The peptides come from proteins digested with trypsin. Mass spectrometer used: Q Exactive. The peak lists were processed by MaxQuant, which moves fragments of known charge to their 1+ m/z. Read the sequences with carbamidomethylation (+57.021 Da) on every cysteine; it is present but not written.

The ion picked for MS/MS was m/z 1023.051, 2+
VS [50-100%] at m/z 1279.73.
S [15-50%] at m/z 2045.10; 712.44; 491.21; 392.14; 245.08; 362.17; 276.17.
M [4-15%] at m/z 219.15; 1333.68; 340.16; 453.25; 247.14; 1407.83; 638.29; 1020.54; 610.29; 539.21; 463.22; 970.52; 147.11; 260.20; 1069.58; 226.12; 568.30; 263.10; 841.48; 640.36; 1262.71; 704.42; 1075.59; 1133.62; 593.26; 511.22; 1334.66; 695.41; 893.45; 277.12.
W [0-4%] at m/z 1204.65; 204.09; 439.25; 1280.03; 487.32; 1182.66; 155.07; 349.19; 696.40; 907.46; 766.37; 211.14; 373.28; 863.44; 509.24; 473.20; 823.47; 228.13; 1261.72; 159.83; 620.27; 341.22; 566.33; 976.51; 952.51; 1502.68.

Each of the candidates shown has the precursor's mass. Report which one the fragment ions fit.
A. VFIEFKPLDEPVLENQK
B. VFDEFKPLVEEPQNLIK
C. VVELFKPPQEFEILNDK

Which one? B, VFDEFKPLVEEPQNLIK. How many b and y ions does each candidate match? 2 for A, 24 for B and 1 for C.

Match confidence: 0.99
Ions assigned: 147.11 (y1), 260.20 (y2), 373.28 (y3), 487.32 (y4), 712.44 (y6), 841.48 (y7), 970.52 (y8), 1069.58 (y9), 1182.66 (y10), 1279.73 (y11), 640.36 (y11^2), 1407.83 (y12), 704.42 (y12^2), 247.14 (b2), 362.17 (b3), 491.21 (b4), 638.29 (b5), 766.37 (b6), 863.44 (b7), 976.51 (b8), 1075.59 (b9), 1204.65 (b10), 1333.68 (b11), 893.45 (b15^2), 695.41 (y6-NH3), 823.47 (y7-H2O), 952.51 (y8-H2O), 1261.72 (y11-H2O), 1262.71 (y11-NH3), 473.20 (b4-H2O), 620.27 (b5-H2O), 219.15 (a2), 463.22 (a4), 610.29 (a5), 2045.10 (p), 211.14 (internal-PL), 226.12 (internal-PQ), 228.13 (internal-NL), 245.08 (internal-DE), 263.10 (internal-FD), 276.17 (internal-FK), 277.12 (internal-EF), 340.16 (internal-PQN), 341.22 (internal-NLI), 392.14 (internal-FDE), 439.25 (internal-PLVE), 453.25 (internal-PQNL), 539.21 (internal-FDEF), 566.33 (internal-PQNLI), 568.30 (internal-PLVEE)